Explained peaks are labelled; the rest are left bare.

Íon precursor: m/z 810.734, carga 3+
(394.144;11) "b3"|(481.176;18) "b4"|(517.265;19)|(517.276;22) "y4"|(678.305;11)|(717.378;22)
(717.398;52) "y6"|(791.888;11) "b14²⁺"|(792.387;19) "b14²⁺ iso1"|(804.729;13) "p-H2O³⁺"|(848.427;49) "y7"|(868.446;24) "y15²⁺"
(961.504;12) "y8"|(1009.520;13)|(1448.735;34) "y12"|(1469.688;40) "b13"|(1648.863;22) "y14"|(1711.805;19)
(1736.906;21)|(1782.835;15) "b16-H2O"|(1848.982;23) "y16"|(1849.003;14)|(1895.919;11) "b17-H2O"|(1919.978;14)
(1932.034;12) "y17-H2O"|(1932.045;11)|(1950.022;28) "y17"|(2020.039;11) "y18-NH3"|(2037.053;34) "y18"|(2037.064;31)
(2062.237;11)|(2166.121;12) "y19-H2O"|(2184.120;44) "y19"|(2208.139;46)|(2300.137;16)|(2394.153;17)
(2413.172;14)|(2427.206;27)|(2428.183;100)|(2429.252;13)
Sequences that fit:
* MDFSTISSLTKEELMSIVNER (99%)
Mods: none | Chemical formula: C103H172N26O37S2 | Share of listed intensity explained: 55% | Backbone bonds with an ion: 11 of 20 | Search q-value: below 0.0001 | From protein: Uncharacterized protein (D1632_02450, A0A3M7LFF9) | Residues: 48-68 | Species: Chryseobacterium nematophagum

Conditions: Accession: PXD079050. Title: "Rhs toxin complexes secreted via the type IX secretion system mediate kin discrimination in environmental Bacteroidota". The sample originates from Chryseobacterium nematophagum. The sample: material: culture supernatant (secreted proteins); genotype: wild type; time: overnight culture; extract: TCA precipitation. Enzyme: trypsin. Which instrument? timsTOF HT.